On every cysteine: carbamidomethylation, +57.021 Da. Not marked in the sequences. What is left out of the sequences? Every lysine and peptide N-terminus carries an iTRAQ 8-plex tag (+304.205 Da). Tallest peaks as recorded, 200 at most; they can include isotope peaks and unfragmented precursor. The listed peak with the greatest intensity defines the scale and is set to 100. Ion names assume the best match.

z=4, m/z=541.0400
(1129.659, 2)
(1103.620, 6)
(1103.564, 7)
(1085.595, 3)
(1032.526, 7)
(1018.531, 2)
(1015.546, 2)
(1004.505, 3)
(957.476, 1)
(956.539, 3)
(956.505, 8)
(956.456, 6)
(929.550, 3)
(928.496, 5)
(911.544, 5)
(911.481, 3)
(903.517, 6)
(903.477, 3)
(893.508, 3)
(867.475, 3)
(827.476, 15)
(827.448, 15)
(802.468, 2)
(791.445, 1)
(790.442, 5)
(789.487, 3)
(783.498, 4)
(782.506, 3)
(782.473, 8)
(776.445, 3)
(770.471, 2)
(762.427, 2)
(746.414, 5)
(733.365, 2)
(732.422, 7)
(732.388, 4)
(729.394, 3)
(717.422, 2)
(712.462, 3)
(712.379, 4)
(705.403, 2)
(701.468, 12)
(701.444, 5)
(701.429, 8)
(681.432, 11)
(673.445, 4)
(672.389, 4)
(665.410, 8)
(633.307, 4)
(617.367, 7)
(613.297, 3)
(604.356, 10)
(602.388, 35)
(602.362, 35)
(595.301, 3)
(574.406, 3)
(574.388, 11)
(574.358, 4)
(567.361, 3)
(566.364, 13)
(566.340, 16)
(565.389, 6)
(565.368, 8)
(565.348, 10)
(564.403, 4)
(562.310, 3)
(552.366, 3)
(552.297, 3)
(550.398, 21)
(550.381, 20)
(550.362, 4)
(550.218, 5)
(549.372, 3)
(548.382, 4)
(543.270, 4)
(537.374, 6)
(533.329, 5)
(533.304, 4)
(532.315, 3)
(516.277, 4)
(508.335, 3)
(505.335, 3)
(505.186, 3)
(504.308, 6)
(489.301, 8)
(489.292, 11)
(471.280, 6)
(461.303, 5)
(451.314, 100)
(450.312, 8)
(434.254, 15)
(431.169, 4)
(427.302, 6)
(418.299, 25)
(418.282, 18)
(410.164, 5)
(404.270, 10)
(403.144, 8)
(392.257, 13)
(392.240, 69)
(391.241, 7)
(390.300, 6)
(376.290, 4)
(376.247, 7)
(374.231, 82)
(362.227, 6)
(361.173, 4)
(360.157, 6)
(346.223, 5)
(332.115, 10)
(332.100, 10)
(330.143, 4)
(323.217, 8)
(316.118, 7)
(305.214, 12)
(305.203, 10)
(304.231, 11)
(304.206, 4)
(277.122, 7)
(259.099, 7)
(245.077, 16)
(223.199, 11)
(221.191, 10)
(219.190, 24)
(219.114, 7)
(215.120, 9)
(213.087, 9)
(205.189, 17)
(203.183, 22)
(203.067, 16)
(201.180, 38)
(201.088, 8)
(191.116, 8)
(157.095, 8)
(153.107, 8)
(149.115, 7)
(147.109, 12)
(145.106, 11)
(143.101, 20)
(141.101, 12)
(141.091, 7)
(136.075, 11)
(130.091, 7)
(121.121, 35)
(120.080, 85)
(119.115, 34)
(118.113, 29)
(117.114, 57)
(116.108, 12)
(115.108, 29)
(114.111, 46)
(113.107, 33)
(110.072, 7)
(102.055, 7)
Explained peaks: y1+ (451.314), y2+ (550.381), y3+ (681.432), y4+ (782.473), y5+ (911.544), y7+ (1129.659), b1+ (392.240), b2+ (489.301), b3+ (602.388), b4+ (701.444), b6+ (903.517), b7+ (1032.526), b8+ (1103.564), y5-H2O+ (893.508), b2-H2O+ (471.280), b5-H2O+ (770.471), b8-H2O+ (1085.595), a2+ (461.303), a3+ (574.388), a4+ (673.445), int. DEA (316.118), int. SDEA (403.144), int. VSDE (431.169), imm(E) (102.055), intact tag (305.214), tag reporter (113.107), tag reporter (114.111), tag reporter (115.108), tag reporter (116.108), tag reporter (117.114), tag reporter (118.113), tag reporter (119.115), tag reporter (121.121)
Call: SPIVSDEAFETMVK
Confidence: 99%
Theoretical neutral mass: 2160.1598 Da
Precursor mass error: -13.3 ppm
Cleavages seen: 12 of 13
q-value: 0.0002
Precursor neutral mass: 2160.131 Da

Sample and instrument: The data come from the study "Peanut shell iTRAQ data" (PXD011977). The origin of the sample is Arachis hypogaea. Recorded for this sample: run type: fraction series; material: shell; extract: high-pH reversed-phase peptide fraction; itraq channels: mixed treatment conditions. The digestion used trypsin. For these measurements the instrument was TripleTOF 5600.